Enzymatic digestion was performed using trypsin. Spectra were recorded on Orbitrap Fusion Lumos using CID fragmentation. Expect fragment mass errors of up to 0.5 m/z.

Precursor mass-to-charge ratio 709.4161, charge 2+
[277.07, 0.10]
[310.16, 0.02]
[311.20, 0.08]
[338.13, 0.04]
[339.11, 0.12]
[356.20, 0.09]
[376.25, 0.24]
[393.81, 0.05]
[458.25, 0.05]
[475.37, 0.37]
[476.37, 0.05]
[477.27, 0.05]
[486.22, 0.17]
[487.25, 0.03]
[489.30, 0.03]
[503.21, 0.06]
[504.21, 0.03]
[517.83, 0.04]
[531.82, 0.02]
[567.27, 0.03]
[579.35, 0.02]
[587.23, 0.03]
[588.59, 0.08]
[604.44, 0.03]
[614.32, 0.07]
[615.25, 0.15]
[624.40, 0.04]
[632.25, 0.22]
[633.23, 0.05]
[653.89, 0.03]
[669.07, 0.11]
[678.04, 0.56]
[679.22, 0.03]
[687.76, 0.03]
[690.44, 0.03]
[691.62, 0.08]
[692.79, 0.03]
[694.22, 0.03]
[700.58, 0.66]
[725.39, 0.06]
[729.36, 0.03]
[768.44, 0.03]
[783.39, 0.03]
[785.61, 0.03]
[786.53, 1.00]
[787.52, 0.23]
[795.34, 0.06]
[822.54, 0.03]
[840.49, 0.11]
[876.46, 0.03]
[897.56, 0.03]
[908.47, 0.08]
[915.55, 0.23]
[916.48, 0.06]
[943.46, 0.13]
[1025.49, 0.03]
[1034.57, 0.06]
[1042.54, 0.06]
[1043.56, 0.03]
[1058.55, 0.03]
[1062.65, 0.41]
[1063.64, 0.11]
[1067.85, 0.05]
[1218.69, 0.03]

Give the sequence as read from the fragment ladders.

The precursor is at m/z 709.4161, its charge is 2+, and its neutral mass is 1416.818 Da.

y series (read from the C-terminus; start 19.018, water plus a proton):
y1 376.25: +357.23 = K(+229.16)
y2 475.37: +99.12 = V
y3 588.59: +113.22 = L/I
y5 786.53: +197.94 = a gap (could be P + T, or V + V, in either order)
y6 915.55: +129.02 = E
y7 1062.65: +147.10 = F
y ion 1218.69: +156.04 = a gap (could be R, or G + V, in either order)
Going from the last y ion to the whole peptide (MH+): 199.13 = a gap (could be A + Q, in either order)

Here is the b series, read from the N-terminus and starting from a proton (1.007):
b ion 356.20: +355.19 = residues not identified by this step
b ion 503.21: +147.01 = F
b ion 632.25: +129.04 = E
b ion 729.36: +97.11 = P
b ion 943.46: +214.10 = a gap (could be D + V, or L/I + T, in either order)
b ion 1042.54: +99.08 = V
MH+ less water exceeds the last b ion by 357.27, corresponding to K(+229.16)

Given the precursor mass, the b ion at 729.36 and the y ion at 588.59 break bonds that are 100.88 apart: T

Combined: <199.13><156.04>FEPTLVK(+229.16). These steps give only the mass of each gap. Leu and Ile weigh the same, so both are written L.

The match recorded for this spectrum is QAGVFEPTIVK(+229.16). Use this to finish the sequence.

Gap 199.13 -> QA (199.096)
Gap 156.04 -> GV (156.090)
Total: 1416.818 Da calculated, 1416.818 Da from the precursor.

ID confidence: very strong
Annotation: 376.25: y1 | 475.37: y2 | 588.59: y3 | 786.53: y5 | 393.81: y5++ | 915.55: y6 | 1062.65: y7 | 531.82: y7++ | 1218.69: y9 | 356.20: b4 | 503.21: b5 | 632.25: b6 | 729.36: b7 | 943.46: b9 | 1042.54: b10 | 768.44: y5-H2O | 897.56: y6-H2O | 338.13: b4-H2O | 339.11: b4-NH3 | 486.22: b5-NH3 | 614.32: b6-H2O | 615.25: b6-NH3 | 1025.49: b10-NH3 | 700.58: p-H2O++ | 476.37: y2 M+1 | 487.25: b5-NH3 M+1 | 504.21: b5 M+1 | 633.23: b6 M+1 | 787.52: y5 M+1 | 916.48: y6 M+1 | 1043.56: b10 M+1 | 1063.64: y7 M+1